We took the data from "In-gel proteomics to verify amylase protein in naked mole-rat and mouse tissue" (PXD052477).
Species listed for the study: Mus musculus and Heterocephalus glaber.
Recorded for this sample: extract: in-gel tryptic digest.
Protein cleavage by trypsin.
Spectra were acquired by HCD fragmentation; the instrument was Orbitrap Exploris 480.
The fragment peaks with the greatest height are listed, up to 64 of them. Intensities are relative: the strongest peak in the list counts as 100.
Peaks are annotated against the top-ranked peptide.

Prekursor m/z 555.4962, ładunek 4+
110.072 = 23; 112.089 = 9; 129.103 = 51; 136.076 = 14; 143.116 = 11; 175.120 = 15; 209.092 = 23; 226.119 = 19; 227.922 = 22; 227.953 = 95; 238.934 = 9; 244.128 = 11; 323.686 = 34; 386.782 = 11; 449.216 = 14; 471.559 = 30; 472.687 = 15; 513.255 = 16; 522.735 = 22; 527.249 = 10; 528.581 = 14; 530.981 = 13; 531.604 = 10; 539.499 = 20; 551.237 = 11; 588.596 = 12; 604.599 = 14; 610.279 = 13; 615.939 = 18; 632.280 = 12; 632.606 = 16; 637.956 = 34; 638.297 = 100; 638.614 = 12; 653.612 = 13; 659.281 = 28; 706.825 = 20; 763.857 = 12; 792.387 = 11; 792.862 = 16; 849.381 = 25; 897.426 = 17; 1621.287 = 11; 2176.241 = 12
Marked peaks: y1 +R = 175.120; y5++ = 323.686; y8++ +YSE = 513.255; y10++ +YS = 638.297; y11++ +H = 706.825; y11+++ = 471.559; y12++ +N = 763.857; y13+++ +G = 528.581; y14++ +N = 849.381; y16+++ +MM[+15.9949] = 659.281; b2 +DK = 244.128; b8++ = 472.687; b2-H2O = 226.119; precursor-CH4SO++++ = 539.499; precursor-NH3++++ = 551.237; imm H = 110.072; imm Y = 136.076
Peptide call: DKMM[+15.9949]NGNHYSYSESRVER [uncertain]; DKM[+15.9949]MNGNHYSYSESRVER [uncertain]
Positional isomers that this scan does not fully resolve.
Organism: Heterocephalus glaber; Neutral mass: 2217.956 Da